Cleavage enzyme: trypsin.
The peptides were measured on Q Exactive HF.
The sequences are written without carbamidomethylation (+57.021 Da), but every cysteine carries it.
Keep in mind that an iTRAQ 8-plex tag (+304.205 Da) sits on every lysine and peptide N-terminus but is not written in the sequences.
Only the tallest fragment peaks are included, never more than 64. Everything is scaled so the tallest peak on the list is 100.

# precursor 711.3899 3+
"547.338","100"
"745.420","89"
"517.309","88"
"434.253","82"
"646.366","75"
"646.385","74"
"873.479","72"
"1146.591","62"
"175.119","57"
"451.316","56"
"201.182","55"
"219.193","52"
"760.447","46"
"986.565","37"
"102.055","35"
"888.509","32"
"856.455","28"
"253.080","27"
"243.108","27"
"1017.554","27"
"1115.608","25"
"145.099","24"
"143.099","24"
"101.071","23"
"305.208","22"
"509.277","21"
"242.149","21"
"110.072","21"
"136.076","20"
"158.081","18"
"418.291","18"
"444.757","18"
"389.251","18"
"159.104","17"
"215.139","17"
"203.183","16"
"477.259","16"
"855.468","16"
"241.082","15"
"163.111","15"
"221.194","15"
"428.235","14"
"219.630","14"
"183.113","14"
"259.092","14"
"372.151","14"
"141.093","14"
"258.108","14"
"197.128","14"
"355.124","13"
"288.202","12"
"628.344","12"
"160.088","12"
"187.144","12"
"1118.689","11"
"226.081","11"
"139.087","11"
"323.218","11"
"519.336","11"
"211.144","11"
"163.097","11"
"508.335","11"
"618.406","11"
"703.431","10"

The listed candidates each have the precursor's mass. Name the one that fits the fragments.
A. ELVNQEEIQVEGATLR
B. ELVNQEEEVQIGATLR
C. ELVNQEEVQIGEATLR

A
Matching b and y ions: 14 for A, 12 for B and 11 for C.

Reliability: 0.99
What each peak is: 175.12 [y1+], 288.20 [y2+], 389.25 [y3+], 517.31 [y5+], 745.42 [y7+], 873.48 [y8+], 986.57 [y9+], 1115.61 [y10+], 434.25 [b1+], 547.34 [b2+], 760.45 [b4+], 888.51 [b5+], 1017.55 [b6+], 1146.59 [b7+], 628.34 [y6-H2O+], 855.47 [y8-H2O+], 856.46 [y8-NH3+], 428.24 [y8-H2O++], 618.41 [a3+], 187.14 [internal-TL-CO], 197.13 [internal-TL-H2O], 215.14 [internal-TL], 241.08 [internal-EE-H2O], 242.15 [internal-IQ], 243.11 [internal-NQ], 258.11 [internal-QE], 259.09 [internal-EE], 372.15 [internal-NQE], 101.07 [immonium Q], 102.06 [immonium E]